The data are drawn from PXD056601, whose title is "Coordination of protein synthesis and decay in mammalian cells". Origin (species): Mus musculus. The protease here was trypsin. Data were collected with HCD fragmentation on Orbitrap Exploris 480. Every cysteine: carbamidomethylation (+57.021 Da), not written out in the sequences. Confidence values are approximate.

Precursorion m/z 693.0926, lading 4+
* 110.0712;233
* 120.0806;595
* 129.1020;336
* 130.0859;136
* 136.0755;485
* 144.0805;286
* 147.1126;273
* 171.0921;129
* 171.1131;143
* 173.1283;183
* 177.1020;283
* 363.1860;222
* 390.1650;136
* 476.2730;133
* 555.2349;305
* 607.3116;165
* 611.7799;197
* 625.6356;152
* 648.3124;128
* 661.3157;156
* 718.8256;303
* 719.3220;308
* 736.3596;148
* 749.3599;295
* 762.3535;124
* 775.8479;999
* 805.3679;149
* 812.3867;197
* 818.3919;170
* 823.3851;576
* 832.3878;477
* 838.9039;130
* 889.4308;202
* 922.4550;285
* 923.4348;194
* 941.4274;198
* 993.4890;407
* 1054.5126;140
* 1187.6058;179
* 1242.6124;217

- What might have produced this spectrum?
  IGHTGM(ox)ETEHIVDNILAVSEMLSEK
Assignment confidence: 99%

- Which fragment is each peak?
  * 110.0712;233 [H immonium]
* 120.0806;595 [?]
* 129.1020;336 [y1-H2O+]
* 130.0859;136 [y1-NH3+]
* 136.0755;485 [?]
* 144.0805;286 [?]
* 147.1126;273 [y1+]
* 171.0921;129 [?]
* 171.1131;143 [b2+]
* 173.1283;183 [?]
* 177.1020;283 [?]
* 363.1860;222 [y3+]
* 390.1650;136 [?]
* 476.2730;133 [y4+]
* 555.2349;305 [b10++]
* 607.3116;165 [y5+]
* 611.7799;197 [b11++]
* 625.6356;152 [?]
* 648.3124;128 [?]
* 661.3157;156 [b12++]
* 718.8256;303 [b13++]
* 719.3220;308 [y6-NH3+]
* 736.3596;148 [y6+]
* 749.3599;295 [?]
* 762.3535;124 [?]
* 775.8479;999 [b14++]
* 805.3679;149 [y7-H2O+]
* 812.3867;197 [?]
* 818.3919;170 [?]
* 823.3851;576 [y7+]
* 832.3878;477 [b15++]
* 838.9039;130 [?]
* 889.4308;202 [?]
* 922.4550;285 [y8+]
* 923.4348;194 [?]
* 941.4274;198 [?]
* 993.4890;407 [y9+]
* 1054.5126;140 [?]
* 1187.6058;179 [?]
* 1242.6124;217 [?]

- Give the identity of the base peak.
  Ion b14++ is the peak at m/z 775.8479: the first 14 residues (IGHTGMETEHIVDN), charge 2+.